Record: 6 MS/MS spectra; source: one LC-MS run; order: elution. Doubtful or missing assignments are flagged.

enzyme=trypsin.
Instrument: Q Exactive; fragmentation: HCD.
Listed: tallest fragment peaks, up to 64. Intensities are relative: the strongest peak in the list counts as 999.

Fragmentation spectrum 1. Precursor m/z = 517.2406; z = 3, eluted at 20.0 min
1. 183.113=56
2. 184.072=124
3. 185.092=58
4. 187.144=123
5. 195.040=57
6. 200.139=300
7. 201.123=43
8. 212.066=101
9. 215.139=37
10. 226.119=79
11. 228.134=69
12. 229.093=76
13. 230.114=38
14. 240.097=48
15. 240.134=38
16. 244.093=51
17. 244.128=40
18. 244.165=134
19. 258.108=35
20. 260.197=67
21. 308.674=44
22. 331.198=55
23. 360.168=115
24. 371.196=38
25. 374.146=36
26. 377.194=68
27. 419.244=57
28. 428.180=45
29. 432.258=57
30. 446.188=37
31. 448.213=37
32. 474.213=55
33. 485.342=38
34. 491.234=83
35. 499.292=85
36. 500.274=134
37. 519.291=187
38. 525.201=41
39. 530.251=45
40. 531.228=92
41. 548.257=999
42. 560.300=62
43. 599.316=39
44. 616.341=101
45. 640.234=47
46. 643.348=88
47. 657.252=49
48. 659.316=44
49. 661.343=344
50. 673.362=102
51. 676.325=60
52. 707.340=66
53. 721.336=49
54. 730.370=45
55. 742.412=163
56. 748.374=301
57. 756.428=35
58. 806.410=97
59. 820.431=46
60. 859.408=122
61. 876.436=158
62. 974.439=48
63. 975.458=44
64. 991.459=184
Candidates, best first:
1. NNSDKDQSLGNW[+15.9949]R 0.75
Matched peaks:
1. 183.113=56 SL-18 internal
2. 184.072=124 unassigned
3. 185.092=58 unassigned
4. 187.144=123 unassigned
5. 195.040=57 unassigned
6. 200.139=300 unassigned
7. 201.123=43 SL internal
8. 212.066=101 b2-17
9. 215.139=37 unassigned
10. 226.119=79 unassigned
11. 228.134=69 unassigned
12. 229.093=76 b2
13. 230.114=38 unassigned
14. 240.097=48 unassigned
15. 240.134=38 unassigned
16. 244.093=51 DQ internal
17. 244.128=40 DK internal
18. 244.165=134 unassigned
19. 258.108=35 unassigned
20. 260.197=67 unassigned
21. 308.674=44 unassigned
22. 331.198=55 unassigned
23. 360.168=115 y2-17
24. 371.196=38 unassigned
25. 374.146=36 GNW[+15.9949] internal
26. 377.194=68 y2
27. 419.244=57 unassigned
28. 428.180=45 unassigned
29. 432.258=57 unassigned
30. 446.188=37 SDKD internal
31. 448.213=37 unassigned
32. 474.213=55 y3-17
33. 485.342=38 unassigned
34. 491.234=83 y3
35. 499.292=85 unassigned
36. 500.274=134 unassigned
37. 519.291=187 unassigned
38. 525.201=41 unassigned
39. 530.251=45 y4-18
40. 531.228=92 y4-17
41. 548.257=999 y4
42. 560.300=62 unassigned
43. 599.316=39 unassigned
44. 616.341=101 unassigned
45. 640.234=47 unassigned
46. 643.348=88 unassigned
47. 657.252=49 b6-17
48. 659.316=44 unassigned
49. 661.343=344 y5
50. 673.362=102 unassigned
51. 676.325=60 unassigned
52. 707.340=66 unassigned
53. 721.336=49 unassigned
54. 730.370=45 y6-18
55. 742.412=163 unassigned
56. 748.374=301 y6
57. 756.428=35 unassigned
58. 806.410=97 unassigned
59. 820.431=46 unassigned
60. 859.408=122 y7-17
61. 876.436=158 y7
62. 974.439=48 y8-17
63. 975.458=44 unassigned
64. 991.459=184 y8

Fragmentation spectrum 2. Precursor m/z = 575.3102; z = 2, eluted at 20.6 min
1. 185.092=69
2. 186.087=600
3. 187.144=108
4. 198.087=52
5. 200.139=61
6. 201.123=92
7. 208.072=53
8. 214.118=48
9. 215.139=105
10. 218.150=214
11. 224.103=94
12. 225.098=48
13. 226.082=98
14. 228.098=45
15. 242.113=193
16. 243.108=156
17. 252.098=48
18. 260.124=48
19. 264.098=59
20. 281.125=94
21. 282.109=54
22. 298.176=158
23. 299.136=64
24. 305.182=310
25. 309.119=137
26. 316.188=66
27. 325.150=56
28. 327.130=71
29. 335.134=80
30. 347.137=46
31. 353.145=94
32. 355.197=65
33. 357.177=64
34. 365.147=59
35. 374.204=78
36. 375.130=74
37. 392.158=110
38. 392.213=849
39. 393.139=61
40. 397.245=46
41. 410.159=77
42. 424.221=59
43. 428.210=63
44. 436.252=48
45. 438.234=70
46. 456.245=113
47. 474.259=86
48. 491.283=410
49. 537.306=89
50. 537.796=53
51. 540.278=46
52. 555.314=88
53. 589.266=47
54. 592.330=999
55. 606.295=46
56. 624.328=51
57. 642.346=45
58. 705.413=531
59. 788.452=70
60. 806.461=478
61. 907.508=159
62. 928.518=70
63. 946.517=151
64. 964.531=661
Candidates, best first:
1. GQGTTLTVSSAK 0.50
2. GQGTTITVSSAK 0.50
Matched peaks (first sequence):
1. 185.092=69 unassigned
2. 186.087=600 b2
3. 187.144=108 TL-28 internal
4. 198.087=52 unassigned
5. 200.139=61 y2-18
6. 201.123=92 y2-17
7. 208.072=53 unassigned
8. 214.118=48 unassigned
9. 215.139=105 TL internal
10. 218.150=214 y2
11. 224.103=94 unassigned
12. 225.098=48 b3-18
13. 226.082=98 b3-17
14. 228.098=45 unassigned
15. 242.113=193 GTT-18 internal
16. 243.108=156 b3
17. 252.098=48 unassigned
18. 260.124=48 GTT internal
19. 264.098=59 unassigned
20. 281.125=94 unassigned
21. 282.109=54 unassigned
22. 298.176=158 TTL-18 internal
23. 299.136=64 unassigned
24. 305.182=310 y3
25. 309.119=137 unassigned
26. 316.188=66 TTL internal
27. 325.150=56 unassigned
28. 327.130=71 b4-17
29. 335.134=80 unassigned
30. 347.137=46 unassigned
31. 353.145=94 unassigned
32. 355.197=65 unassigned
33. 357.177=64 unassigned
34. 365.147=59 unassigned
35. 374.204=78 y4-18
36. 375.130=74 unassigned
37. 392.158=110 unassigned
38. 392.213=849 y4
39. 393.139=61 unassigned
40. 397.245=46 unassigned
41. 410.159=77 unassigned
42. 424.221=59 unassigned
43. 428.210=63 unassigned
44. 436.252=48 unassigned
45. 438.234=70 unassigned
46. 456.245=113 unassigned
47. 474.259=86 y5-17
48. 491.283=410 y5
49. 537.306=89 unassigned
50. 537.796=53 y11-18^2
51. 540.278=46 b6-18
52. 555.314=88 unassigned
53. 589.266=47 unassigned
54. 592.330=999 y6
55. 606.295=46 unassigned
56. 624.328=51 unassigned
57. 642.346=45 unassigned
58. 705.413=531 y7
59. 788.452=70 y8-18
60. 806.461=478 y8
61. 907.508=159 y9
62. 928.518=70 unassigned
63. 946.517=151 y10-18
64. 964.531=661 y10

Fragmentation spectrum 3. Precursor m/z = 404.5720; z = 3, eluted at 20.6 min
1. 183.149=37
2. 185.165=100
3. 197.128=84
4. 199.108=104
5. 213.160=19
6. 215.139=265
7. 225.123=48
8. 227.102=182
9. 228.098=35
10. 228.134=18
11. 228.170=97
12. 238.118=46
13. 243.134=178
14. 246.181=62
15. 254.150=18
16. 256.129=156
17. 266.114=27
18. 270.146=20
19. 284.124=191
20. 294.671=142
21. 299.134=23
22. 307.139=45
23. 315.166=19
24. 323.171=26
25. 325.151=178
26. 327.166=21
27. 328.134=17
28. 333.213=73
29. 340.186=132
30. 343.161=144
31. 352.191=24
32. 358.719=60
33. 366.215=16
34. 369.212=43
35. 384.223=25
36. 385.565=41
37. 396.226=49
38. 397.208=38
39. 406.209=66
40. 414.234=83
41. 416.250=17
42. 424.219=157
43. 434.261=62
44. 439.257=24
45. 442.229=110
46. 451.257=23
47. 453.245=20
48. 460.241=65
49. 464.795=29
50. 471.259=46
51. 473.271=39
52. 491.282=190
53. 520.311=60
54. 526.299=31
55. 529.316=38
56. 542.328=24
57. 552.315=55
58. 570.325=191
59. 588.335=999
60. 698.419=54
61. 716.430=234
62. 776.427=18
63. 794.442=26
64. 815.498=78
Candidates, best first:
1. [+57.0215]-PELVKPGTSVK 0.80
Matched peaks:
1. 183.149=37 unassigned
2. 185.165=100 LV-28 internal
3. 197.128=84 unassigned
4. 199.108=104 unassigned
5. 213.160=19 LV internal
6. 215.139=265 EL-28 internal
7. 225.123=48 EL-18 internal
8. 227.102=182 unassigned
9. 228.098=35 unassigned
10. 228.134=18 unassigned
11. 228.170=97 y2-18
12. 238.118=46 unassigned
13. 243.134=178 EL internal
14. 246.181=62 y2
15. 254.150=18 unassigned
16. 256.129=156 a2
17. 266.114=27 b2-18
18. 270.146=20 unassigned
19. 284.124=191 b2
20. 294.671=142 y6^2
21. 299.134=23 unassigned
22. 307.139=45 unassigned
23. 315.166=19 unassigned
24. 323.171=26 unassigned
25. 325.151=178 unassigned
26. 327.166=21 unassigned
27. 328.134=17 unassigned
28. 333.213=73 y3
29. 340.186=132 unassigned
30. 343.161=144 PGTS internal
31. 352.191=24 unassigned
32. 358.719=60 y7^2
33. 366.215=16 unassigned
34. 369.212=43 a3
35. 384.223=25 KPGT internal
36. 385.565=41 unassigned
37. 396.226=49 unassigned
38. 397.208=38 b3
39. 406.209=66 unassigned
40. 414.234=83 unassigned
41. 416.250=17 y4-18
42. 424.219=157 unassigned
43. 434.261=62 y4
44. 439.257=24 unassigned
45. 442.229=110 PGTSV internal
46. 451.257=23 unassigned
47. 453.245=20 unassigned
48. 460.241=65 unassigned
49. 464.795=29 y9^2
50. 471.259=46 unassigned
51. 473.271=39 y5-18
52. 491.282=190 y5
53. 520.311=60 y10-18^2
54. 526.299=31 unassigned
55. 529.316=38 y10^2
56. 542.328=24 unassigned
57. 552.315=55 unassigned
58. 570.325=191 y6-18
59. 588.335=999 y6
60. 698.419=54 y7-18
61. 716.430=234 y7
62. 776.427=18 unassigned
63. 794.442=26 unassigned
64. 815.498=78 y8

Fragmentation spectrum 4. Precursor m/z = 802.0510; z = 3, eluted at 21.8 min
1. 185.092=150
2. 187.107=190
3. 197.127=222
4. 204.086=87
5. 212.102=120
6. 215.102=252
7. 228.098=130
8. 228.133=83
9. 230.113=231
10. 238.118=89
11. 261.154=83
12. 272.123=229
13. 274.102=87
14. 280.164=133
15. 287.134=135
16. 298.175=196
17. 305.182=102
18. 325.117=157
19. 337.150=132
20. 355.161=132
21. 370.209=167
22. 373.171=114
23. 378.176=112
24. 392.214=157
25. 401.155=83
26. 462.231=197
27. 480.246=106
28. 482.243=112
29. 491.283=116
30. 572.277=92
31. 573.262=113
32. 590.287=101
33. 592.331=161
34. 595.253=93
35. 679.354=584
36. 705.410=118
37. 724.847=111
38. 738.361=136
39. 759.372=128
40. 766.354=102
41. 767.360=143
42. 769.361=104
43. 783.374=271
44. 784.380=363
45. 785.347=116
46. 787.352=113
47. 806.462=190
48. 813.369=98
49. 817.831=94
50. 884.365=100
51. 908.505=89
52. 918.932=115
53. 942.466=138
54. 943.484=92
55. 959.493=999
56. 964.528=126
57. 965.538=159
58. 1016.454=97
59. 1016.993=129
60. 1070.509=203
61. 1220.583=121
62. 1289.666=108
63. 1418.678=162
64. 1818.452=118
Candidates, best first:
1. VDGTPVTQGMETTQPSK[+57.0215]QSNNK 0.40
Matched peaks:
1. 185.092=150 unassigned
2. 187.107=190 a2
3. 197.127=222 unassigned
4. 204.086=87 unassigned
5. 212.102=120 unassigned
6. 215.102=252 b2
7. 228.098=130 unassigned
8. 228.133=83 unassigned
9. 230.113=231 unassigned
10. 238.118=89 unassigned
11. 261.154=83 y2
12. 272.123=229 b3
13. 274.102=87 DGT internal
14. 280.164=133 TPV-18 internal
15. 287.134=135 y5-17^2
16. 298.175=196 TPV internal
17. 305.182=102 unassigned
18. 325.117=157 unassigned
19. 337.150=132 unassigned
20. 355.161=132 b4-18
21. 370.209=167 PSK[+57.0215] internal
22. 373.171=114 b4
23. 378.176=112 unassigned
24. 392.214=157 unassigned
25. 401.155=83 unassigned
26. 462.231=197 y4
27. 480.246=106 y8^2
28. 482.243=112 unassigned
29. 491.283=116 unassigned
30. 572.277=92 y5-18
31. 573.262=113 y5-17
32. 590.287=101 y5
33. 592.331=161 unassigned
34. 595.253=93 unassigned
35. 679.354=584 unassigned
36. 705.410=118 unassigned
37. 724.847=111 unassigned
38. 738.361=136 unassigned
39. 759.372=128 unassigned
40. 766.354=102 y13-18^2
41. 767.360=143 unassigned
42. 769.361=104 unassigned
43. 783.374=271 unassigned
44. 784.380=363 unassigned
45. 785.347=116 unassigned
46. 787.352=113 unassigned
47. 806.462=190 unassigned
48. 813.369=98 unassigned
49. 817.831=94 unassigned
50. 884.365=100 unassigned
51. 908.505=89 unassigned
52. 918.932=115 unassigned
53. 942.466=138 y8-17
54. 943.484=92 unassigned
55. 959.493=999 y8
56. 964.528=126 unassigned
57. 965.538=159 unassigned
58. 1016.454=97 unassigned
59. 1016.993=129 unassigned
60. 1070.509=203 y9-17
61. 1220.583=121 unassigned
62. 1289.666=108 unassigned
63. 1418.678=162 y12
64. 1818.452=118 unassigned

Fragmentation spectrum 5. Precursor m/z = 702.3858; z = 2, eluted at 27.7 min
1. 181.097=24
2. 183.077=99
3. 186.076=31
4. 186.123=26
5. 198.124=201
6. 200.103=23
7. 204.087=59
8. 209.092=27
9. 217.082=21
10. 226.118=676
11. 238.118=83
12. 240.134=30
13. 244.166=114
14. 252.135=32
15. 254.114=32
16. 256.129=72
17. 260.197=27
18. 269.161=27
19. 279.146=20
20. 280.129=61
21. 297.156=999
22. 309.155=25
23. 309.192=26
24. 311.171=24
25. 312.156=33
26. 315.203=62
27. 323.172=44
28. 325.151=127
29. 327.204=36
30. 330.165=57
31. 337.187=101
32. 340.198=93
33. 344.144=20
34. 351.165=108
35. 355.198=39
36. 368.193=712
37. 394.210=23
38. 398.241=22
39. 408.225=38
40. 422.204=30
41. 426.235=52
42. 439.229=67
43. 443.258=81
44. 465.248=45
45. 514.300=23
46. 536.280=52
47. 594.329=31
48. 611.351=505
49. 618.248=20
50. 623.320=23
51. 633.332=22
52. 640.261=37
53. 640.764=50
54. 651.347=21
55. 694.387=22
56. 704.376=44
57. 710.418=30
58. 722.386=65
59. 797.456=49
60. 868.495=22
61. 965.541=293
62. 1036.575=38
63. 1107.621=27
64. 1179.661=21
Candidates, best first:
1. [+26.0157]-AQAAAPASVPAQAPK 0.90
Matched peaks:
1. 181.097=24 unassigned
2. 183.077=99 unassigned
3. 186.076=31 unassigned
4. 186.123=26 unassigned
5. 198.124=201 a2
6. 200.103=23 QA internal
7. 204.087=59 unassigned
8. 209.092=27 b2-17
9. 217.082=21 unassigned
10. 226.118=676 b2
11. 238.118=83 PAS-18 internal
12. 240.134=30 AAP internal
13. 244.166=114 y2
14. 252.135=32 unassigned
15. 254.114=32 unassigned
16. 256.129=72 PAS internal
17. 260.197=27 unassigned
18. 269.161=27 a3
19. 279.146=20 b3-18
20. 280.129=61 b3-17
21. 297.156=999 b3
22. 309.155=25 unassigned
23. 309.192=26 unassigned
24. 311.171=24 AAAP internal
25. 312.156=33 unassigned
26. 315.203=62 y3
27. 323.172=44 unassigned
28. 325.151=127 unassigned
29. 327.204=36 unassigned
30. 330.165=57 unassigned
31. 337.187=101 unassigned
32. 340.198=93 a4
33. 344.144=20 unassigned
34. 351.165=108 b4-17
35. 355.198=39 PASV internal
36. 368.193=712 b4
37. 394.210=23 unassigned
38. 398.241=22 unassigned
39. 408.225=38 unassigned
40. 422.204=30 b5-17
41. 426.235=52 y4-17
42. 439.229=67 b5
43. 443.258=81 y4
44. 465.248=45 PAQAP internal
45. 514.300=23 y5
46. 536.280=52 b6
47. 594.329=31 y6-17
48. 611.351=505 y6
49. 618.248=20 unassigned
50. 623.320=23 unassigned
51. 633.332=22 unassigned
52. 640.261=37 unassigned
53. 640.764=50 unassigned
54. 651.347=21 unassigned
55. 694.387=22 unassigned
56. 704.376=44 unassigned
57. 710.418=30 y7
58. 722.386=65 unassigned
59. 797.456=49 y8
60. 868.495=22 y9
61. 965.541=293 y10
62. 1036.575=38 y11
63. 1107.621=27 y12
64. 1179.661=21 unassigned

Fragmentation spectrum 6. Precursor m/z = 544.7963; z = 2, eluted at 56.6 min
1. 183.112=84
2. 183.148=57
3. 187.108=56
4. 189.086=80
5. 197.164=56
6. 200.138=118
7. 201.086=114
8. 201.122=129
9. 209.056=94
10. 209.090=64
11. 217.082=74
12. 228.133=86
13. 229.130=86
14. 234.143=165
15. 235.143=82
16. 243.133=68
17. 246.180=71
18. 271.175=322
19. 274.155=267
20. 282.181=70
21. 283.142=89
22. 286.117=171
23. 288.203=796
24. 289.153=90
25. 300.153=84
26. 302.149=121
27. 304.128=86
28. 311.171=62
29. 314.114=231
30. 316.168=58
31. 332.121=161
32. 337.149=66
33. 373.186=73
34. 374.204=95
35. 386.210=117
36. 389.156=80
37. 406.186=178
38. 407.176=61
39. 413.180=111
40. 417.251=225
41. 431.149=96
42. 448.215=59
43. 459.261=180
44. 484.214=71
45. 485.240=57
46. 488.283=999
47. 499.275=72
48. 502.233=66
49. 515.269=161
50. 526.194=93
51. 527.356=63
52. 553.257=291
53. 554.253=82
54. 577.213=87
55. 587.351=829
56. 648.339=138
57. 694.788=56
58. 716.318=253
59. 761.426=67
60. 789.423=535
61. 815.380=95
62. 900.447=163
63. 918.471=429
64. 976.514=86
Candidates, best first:
1. GLEW[+15.9949]VAEIR 0.90
Matched peaks:
1. 183.112=84 unassigned
2. 183.148=57 unassigned
3. 187.108=56 unassigned
4. 189.086=80 unassigned
5. 197.164=56 unassigned
6. 200.138=118 unassigned
7. 201.086=114 AE internal
8. 201.122=129 unassigned
9. 209.056=94 unassigned
10. 209.090=64 unassigned
11. 217.082=74 unassigned
12. 228.133=86 unassigned
13. 229.130=86 unassigned
14. 234.143=165 unassigned
15. 235.143=82 unassigned
16. 243.133=68 LE internal
17. 246.180=71 unassigned
18. 271.175=322 y2-17
19. 274.155=267 W[+15.9949]V-28 internal
20. 282.181=70 unassigned
21. 283.142=89 unassigned
22. 286.117=171 unassigned
23. 288.203=796 y2
24. 289.153=90 unassigned
25. 300.153=84 b3
26. 302.149=121 W[+15.9949]V internal
27. 304.128=86 unassigned
28. 311.171=62 unassigned
29. 314.114=231 unassigned
30. 316.168=58 unassigned
31. 332.121=161 unassigned
32. 337.149=66 unassigned
33. 373.186=73 W[+15.9949]VA internal
34. 374.204=95 unassigned
35. 386.210=117 y6-18^2
36. 389.156=80 unassigned
37. 406.186=178 unassigned
38. 407.176=61 unassigned
39. 413.180=111 unassigned
40. 417.251=225 y3
41. 431.149=96 unassigned
42. 448.215=59 unassigned
43. 459.261=180 unassigned
44. 484.214=71 b4-18
45. 485.240=57 unassigned
46. 488.283=999 y4
47. 499.275=72 unassigned
48. 502.233=66 b4
49. 515.269=161 unassigned
50. 526.194=93 unassigned
51. 527.356=63 unassigned
52. 553.257=291 unassigned
53. 554.253=82 unassigned
54. 577.213=87 unassigned
55. 587.351=829 y5
56. 648.339=138 unassigned
57. 694.788=56 unassigned
58. 716.318=253 unassigned
59. 761.426=67 unassigned
60. 789.423=535 y6
61. 815.380=95 unassigned
62. 900.447=163 y7-18
63. 918.471=429 y7
64. 976.514=86 unassigned